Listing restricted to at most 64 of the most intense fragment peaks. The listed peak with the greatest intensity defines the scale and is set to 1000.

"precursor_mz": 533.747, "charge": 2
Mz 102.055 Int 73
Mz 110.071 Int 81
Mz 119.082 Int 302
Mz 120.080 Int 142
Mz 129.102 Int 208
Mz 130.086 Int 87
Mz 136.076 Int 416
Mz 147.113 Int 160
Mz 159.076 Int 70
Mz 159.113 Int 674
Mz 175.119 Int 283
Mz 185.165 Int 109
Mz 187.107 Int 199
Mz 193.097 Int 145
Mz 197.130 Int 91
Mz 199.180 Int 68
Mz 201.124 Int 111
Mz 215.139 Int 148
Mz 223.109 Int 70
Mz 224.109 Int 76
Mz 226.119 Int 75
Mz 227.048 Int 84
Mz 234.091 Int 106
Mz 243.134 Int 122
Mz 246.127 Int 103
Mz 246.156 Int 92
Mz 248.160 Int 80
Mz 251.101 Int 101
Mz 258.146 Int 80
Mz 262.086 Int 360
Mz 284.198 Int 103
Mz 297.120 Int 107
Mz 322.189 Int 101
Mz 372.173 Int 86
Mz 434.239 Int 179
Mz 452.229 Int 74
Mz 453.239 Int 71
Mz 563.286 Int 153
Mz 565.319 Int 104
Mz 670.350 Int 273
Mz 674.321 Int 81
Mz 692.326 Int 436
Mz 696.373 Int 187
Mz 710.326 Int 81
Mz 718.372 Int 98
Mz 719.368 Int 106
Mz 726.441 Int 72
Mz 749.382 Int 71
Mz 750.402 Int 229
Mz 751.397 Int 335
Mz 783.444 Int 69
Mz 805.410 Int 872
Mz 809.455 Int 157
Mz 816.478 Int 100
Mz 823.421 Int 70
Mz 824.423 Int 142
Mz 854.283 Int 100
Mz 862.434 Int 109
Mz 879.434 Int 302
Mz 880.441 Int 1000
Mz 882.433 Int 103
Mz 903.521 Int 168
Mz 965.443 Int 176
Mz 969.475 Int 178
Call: TC(cam)LEEWTK, near certain
Explained intensity: 27%
Neutral mass: 1065.479 Da
Stretches of unproven order: none
Peak labels:
m/z 147.113: y1
m/z 248.160: y2
m/z 434.239: y3
m/z 563.286: y4
m/z 692.326: y5
m/z 805.410: y6
m/z 965.443: y7
m/z 262.086: b2
m/z 129.102: y1-H2O
m/z 130.086: y1-NH3
m/z 674.321: y5-H2O
m/z 234.091: a2
m/z 102.055: imm. E

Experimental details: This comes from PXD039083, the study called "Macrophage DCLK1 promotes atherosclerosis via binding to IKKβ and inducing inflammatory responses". The analysed material came from Homo sapiens. Proteolysis was carried out with trypsin. Run on Q Exactive Plus, fragmented with HCD.